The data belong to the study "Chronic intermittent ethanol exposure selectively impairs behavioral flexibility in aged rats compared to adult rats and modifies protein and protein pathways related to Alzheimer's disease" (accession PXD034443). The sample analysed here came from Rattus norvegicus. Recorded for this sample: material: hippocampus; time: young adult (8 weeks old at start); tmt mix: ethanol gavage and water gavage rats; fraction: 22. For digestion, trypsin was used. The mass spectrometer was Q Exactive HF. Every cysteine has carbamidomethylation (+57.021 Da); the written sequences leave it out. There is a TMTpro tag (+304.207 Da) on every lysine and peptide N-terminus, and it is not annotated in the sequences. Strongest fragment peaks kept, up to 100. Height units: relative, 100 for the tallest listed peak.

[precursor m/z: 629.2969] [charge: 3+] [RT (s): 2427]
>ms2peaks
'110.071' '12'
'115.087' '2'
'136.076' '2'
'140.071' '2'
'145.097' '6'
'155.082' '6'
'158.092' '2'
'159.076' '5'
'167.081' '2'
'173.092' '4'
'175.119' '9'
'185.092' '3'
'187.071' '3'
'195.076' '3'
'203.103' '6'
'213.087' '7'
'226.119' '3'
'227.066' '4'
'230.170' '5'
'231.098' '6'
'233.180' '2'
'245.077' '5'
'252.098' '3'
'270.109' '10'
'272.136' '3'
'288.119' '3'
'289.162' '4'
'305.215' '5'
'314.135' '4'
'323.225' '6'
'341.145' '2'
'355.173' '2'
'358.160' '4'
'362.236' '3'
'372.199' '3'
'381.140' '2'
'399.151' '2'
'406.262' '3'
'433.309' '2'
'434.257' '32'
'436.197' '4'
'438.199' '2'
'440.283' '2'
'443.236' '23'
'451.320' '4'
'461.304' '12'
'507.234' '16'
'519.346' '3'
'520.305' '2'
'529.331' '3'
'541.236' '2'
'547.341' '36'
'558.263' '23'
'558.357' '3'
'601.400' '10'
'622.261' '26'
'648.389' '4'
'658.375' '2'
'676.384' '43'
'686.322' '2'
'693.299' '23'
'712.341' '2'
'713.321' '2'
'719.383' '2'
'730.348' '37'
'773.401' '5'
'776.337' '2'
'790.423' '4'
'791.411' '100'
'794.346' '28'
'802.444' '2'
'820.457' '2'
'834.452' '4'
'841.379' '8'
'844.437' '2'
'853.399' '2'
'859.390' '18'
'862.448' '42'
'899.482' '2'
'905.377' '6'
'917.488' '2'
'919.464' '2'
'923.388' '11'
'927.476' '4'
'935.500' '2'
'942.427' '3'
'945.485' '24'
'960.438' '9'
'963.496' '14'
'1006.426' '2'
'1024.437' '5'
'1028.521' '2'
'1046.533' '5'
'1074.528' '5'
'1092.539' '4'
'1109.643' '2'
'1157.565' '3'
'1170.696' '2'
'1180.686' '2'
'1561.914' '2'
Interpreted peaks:
  175.12 y1
  289.16 y2
  436.20 y3
  507.23 y4
  622.26 y5
  693.30 y6
  794.35 y7
  923.39 y8
  1024.44 y9
  434.26 b1
  547.34 b2
  676.38 b3
  791.41 b4
  862.45 b5
  963.50 b6
  1092.54 b7
  158.09 y1-NH3
  272.14 y2-NH3
  372.20 y3-CH4SO
  443.24 y4-CH4SO
  558.26 y5-CH4SO
  730.35 y7-CH4SO
  776.34 y7-H2O
  859.39 y8-CH4SO
  905.38 y8-H2O
  960.44 y9-CH4SO
  1006.43 y9-H2O
  529.33 b2-H2O
  658.38 b3-H2O
  773.40 b4-H2O
  844.44 b5-H2O
  945.49 b6-H2O
  1074.53 b7-H2O
  406.26 a1
  519.35 a2
  648.39 a3
  834.45 a5
  935.50 a6
  145.10 internal-AT-CO
  155.08 internal-AT-H2O
  159.08 internal-DA-CO
  173.09 internal-AT
  187.07 internal-DA
  203.10 internal-TE-CO
  213.09 internal-TE-H2O
  227.07 internal-ED-H2O
  231.10 internal-TE
  245.08 internal-ED
  270.11 internal-DAT-H2O
  288.12 internal-DAT
  358.16 internal-LED
  305.22 whole tag
Call: ELEDATETADAM(+15.99)NR
Confidence: 0.99
Modifications: oxidation on M12; Chemical formula: C69[13C]7H125N19[15N]2O32S; Mass error: -0.4 ppm; Intensity explained: 81%; Backbone bonds with an ion: 13 of 13; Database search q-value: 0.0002; Source protein: Myosin-9 (Myh9, Q62812); Position in protein: 1900-1913; Protein's organism: Rattus norvegicus; Neutral mass: 1884.869 Da